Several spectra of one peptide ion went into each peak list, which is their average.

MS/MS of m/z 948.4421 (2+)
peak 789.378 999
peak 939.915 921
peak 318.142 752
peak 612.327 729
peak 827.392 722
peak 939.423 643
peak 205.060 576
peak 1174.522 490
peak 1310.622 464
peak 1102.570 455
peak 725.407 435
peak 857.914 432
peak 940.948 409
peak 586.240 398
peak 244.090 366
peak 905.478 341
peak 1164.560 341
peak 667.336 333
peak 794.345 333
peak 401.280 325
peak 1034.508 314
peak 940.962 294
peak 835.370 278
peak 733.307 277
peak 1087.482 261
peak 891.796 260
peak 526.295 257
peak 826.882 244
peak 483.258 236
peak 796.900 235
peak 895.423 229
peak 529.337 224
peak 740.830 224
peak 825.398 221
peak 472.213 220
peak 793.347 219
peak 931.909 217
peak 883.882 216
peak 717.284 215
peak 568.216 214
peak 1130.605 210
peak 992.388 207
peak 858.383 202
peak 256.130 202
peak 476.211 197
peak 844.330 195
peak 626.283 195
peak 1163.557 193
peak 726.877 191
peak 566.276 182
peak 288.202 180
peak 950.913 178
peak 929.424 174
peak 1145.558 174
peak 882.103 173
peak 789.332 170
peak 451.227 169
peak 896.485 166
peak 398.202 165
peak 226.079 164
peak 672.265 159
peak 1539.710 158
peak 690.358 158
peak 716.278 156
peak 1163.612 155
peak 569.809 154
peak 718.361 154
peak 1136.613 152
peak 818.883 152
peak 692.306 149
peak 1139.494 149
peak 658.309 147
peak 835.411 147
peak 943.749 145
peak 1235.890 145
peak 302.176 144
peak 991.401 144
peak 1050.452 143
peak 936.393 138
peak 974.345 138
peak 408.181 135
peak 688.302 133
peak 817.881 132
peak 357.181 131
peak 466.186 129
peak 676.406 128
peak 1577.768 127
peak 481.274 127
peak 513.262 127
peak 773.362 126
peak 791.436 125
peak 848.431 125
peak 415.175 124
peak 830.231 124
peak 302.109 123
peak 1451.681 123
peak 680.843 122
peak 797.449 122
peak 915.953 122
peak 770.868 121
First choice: ENIN[Deamidated]NFEENDFQILR
Estimated confidence: 0.60
Close rivals: ENINN[Deamidated]FEENDFQILR, 0.40
Annotated peaks for the leading candidate: 226.079 [b2-H2O], 244.090 [b2], 288.202 [y2], 357.181 [b3], 401.280 [y3], 472.213 [b4], 529.337 [y4], 568.216 [b5-H2O], 586.240 [b5], 676.406 [y5], 716.278 [b6-NH3], 733.307 [b6], 791.436 [y6], 817.881 [y13-H2O^2], 826.882 [y13^2], 844.330 [b7-H2O], 905.478 [y7], 939.423 [parent-H2O^2], 939.915 [parent-NH3^2], 974.345 [b8-NH3], 991.401 [b8], 1034.508 [y8], 1145.558 [y9-H2O], 1163.557 [y9], 1310.622 [y10], 1539.710 [y12]

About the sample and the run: Taxon: Zea mays. Fragmentation by CID.